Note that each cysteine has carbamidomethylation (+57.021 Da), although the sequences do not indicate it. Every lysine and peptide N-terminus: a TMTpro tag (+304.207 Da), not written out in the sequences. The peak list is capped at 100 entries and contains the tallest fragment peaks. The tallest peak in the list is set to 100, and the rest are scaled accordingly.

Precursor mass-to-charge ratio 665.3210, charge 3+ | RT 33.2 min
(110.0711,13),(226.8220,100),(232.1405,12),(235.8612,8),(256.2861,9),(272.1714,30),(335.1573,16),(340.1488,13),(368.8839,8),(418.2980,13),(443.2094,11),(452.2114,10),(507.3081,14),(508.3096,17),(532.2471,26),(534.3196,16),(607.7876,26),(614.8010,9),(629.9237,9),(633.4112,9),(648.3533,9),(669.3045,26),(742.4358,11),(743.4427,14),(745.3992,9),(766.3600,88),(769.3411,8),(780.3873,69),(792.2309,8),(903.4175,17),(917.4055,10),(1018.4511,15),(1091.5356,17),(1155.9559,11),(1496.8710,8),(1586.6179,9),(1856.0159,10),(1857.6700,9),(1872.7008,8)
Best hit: GTAMN[Deamidated]PVDHPHGGGEGR (prob. 95%)
Precursor mass error: +0.8 ppm
Measured neutral mass: 1992.941 Da
What each peak is:
110.0711: immonium H
232.1405: y2
335.1573: y7(2+)
443.2094: y9-18(2+)
452.2114: y9(2+)
532.2471: y6
534.3196: b3
607.7876: y12(2+)
614.8010: b9(2+)
669.3045: y7
766.3600: y8
780.3873: b5
903.4175: y9
1018.4511: y10
1091.5356: b8

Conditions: The digestion used trypsin. Note that the instrument was Orbitrap Fusion Lumos.